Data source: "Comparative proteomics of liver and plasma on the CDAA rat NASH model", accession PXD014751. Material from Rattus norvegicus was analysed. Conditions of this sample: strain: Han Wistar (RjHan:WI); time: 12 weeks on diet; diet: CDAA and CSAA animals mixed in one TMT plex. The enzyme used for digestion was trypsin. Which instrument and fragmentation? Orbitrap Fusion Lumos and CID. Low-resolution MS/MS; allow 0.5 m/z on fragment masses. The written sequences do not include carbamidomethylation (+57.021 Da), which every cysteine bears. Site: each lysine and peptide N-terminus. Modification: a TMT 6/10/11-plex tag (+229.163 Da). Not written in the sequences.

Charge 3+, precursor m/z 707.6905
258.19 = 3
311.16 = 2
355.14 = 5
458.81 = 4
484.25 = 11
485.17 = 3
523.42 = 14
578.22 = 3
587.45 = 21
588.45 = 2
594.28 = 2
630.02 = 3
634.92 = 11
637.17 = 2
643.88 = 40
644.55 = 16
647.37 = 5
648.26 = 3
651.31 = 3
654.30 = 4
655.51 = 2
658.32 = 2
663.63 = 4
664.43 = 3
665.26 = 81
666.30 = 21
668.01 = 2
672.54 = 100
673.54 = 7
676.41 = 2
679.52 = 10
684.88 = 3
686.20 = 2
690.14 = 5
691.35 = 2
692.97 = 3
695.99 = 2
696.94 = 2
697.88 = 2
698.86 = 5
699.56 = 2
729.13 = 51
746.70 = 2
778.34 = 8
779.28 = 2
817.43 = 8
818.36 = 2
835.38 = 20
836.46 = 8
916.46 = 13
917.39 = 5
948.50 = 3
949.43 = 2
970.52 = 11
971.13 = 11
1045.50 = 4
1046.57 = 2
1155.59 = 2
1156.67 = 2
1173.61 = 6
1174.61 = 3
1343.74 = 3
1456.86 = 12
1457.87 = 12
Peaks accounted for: 311.16 y2 | 665.26 y5 | 778.34 y6 | 835.38 y7 | 948.50 y8 | 817.43 b5 | 916.46 b6 | 1045.50 b7 | 523.42 b7^2 | 1173.61 b8 | 587.45 b8^2 | 643.88 b9^2 | 1343.74 b10 | 672.54 b10^2 | 1456.86 b11 | 729.13 b11^2 | 970.52 b15^2 | 647.37 y5-H2O | 1155.59 b8-H2O | 578.22 b8-H2O^2 | 634.92 b9-H2O^2 | 666.30 y5+i | 779.28 y6+i | 836.46 y7+i | 917.39 b6+i | 949.43 y8+i | 1046.57 b7+i | 1174.61 b8+i | 1457.87 b11+i
Suggested sequence: LMDLDVEQLGIPEQEY 0.99
Elemental formula: C91[13C]4H150N19[15N]O32S
Precursor error: -2.5 ppm
Intensity explained: 78%
Backbone bonds with an ion: 9 of 15
Protein match: Proliferating cell nuclear antigen (Pcna, P04961)
Protein positions: 118-133
Organism: Rattus norvegicus
Measured neutral mass: 2120.050 Da
Peptide ends: one end was not made by the enzyme
Stretches of unproven order: L1-D5, P12-Q14